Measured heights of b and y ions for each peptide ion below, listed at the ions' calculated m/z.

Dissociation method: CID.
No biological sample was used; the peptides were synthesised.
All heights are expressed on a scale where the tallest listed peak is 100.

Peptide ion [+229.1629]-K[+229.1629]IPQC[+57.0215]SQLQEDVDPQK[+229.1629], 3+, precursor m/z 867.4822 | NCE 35
350.760 (2)[b2 2+]  376.276 (10)[y1]  463.315 (1)[b4 2+]  504.334 (2)[y2]  543.331 (3)[b5 2+]
586.847 (3)[b6 2+]  587.428 (9)[b1]  601.387 (100)[y3]  650.876 (14)[b7 2+]  700.512 (14)[b2]
707.418 (23)[b8 2+]  716.414 (20)[y4]  771.447 (19)[b9 2+]  815.482 (10)[y5]  835.969 (25)[b10 2+]
893.482 (43)[b11 2+]  925.624 (2)[b4]  930.509 (9)[y6]  943.016 (14)[b12 2+]  950.967 (6)[y14 2+]
1000.530 (74)[b13 2+]  1007.509 (1)[y15 2+]  1059.552 (11)[y7]  1085.654 (1)[b5]  1113.085 (3)[b15 2+]
1172.686 (2)[b6]  1187.611 (7)[y8]  1300.695 (10)[y9]  1413.829 (4)[b8]  1900.927 (1)[y14]

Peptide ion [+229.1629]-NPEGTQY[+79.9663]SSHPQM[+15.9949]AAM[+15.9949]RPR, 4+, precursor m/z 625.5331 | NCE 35
216.120 (8)[y5 3+]  272.172 (10)[y2]  288.158 (1)[y4 2+]  288.811 (2)[y7 3+]  323.676 (2)[y5 2+]
331.497 (2)[y8 3+]  344.213 (53)[b1]  359.195 (3)[y6 2+]  409.534 (11)[y10 3+]  428.273 (3)[y3]
432.713 (18)[y7 2+]  438.545 (4)[y11 3+]  441.266 (5)[b2]  467.556 (10)[y12 3+]  496.742 (3)[y8 2+]
545.268 (100)[y9 2+]  548.565 (8)[y13 3+]  570.308 (89)[b3]  575.308 (11)[y4]  591.252 (29)[y14 3+]
613.798 (30)[y10 2+]  627.330 (4)[b4]  643.941 (10)[y16 3+]  646.345 (3)[y5]  657.314 (30)[y11 2+]
700.830 (60)[y12 2+]  705.798 (22)[b10 2+]  717.382 (4)[y6]  719.306 (16)[y18 3+]  728.378 (40)[b5]
743.320 (39)[b17 3+]  754.324 (3)[b11 2+]  775.671 (18)[b18 3+]  818.354 (1)[b12 2+]  822.345 (64)[y13 2+]
856.436 (20)[b6]  864.418 (2)[y7]  886.374 (11)[y14 2+]  927.390 (3)[b14 2+]  936.898 (4)[y15 2+]
965.408 (14)[y16 2+]  1078.456 (2)[y18 2+]  1089.529 (2)[y9]  1099.466 (4)[b7]  1186.498 (2)[b8]
1273.530 (2)[b9]

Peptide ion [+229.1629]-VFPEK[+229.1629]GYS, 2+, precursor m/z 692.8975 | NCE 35
329.239 (64)[b1]  455.248 (3)[y6 2+]  476.307 (64)[b2]  528.782 (17)[y7 2+]  530.334 (31)[b5 2+]
558.845 (29)[b6 2+]  573.360 (3)[b3]  640.376 (100)[b7 2+]  683.393 (46)[y4]  702.402 (17)[b4]
812.435 (7)[y5]  909.488 (98)[y6]  1056.556 (84)[y7]  1059.660 (1)[b5]

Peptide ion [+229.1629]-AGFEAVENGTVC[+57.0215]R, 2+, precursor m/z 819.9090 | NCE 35
301.207 (21)[b1]  335.150 (6)[y2]  358.229 (17)[b2]  418.190 (1)[y7 2+]  434.218 (3)[y3]
505.297 (26)[b3]  535.266 (4)[y4]  592.287 (16)[y5]  634.340 (82)[b4]  705.377 (66)[b5]
706.330 (100)[y6]  804.445 (59)[b6]  835.373 (31)[y7]  933.488 (72)[b7]  934.441 (49)[y8]
1005.478 (80)[y9]  1047.531 (21)[b8]  1104.552 (7)[b9]  1134.521 (34)[y10]  1205.600 (16)[b10]
1281.589 (14)[y11]  1304.668 (14)[b11]  1338.611 (45)[y12]  1464.699 (15)[b12]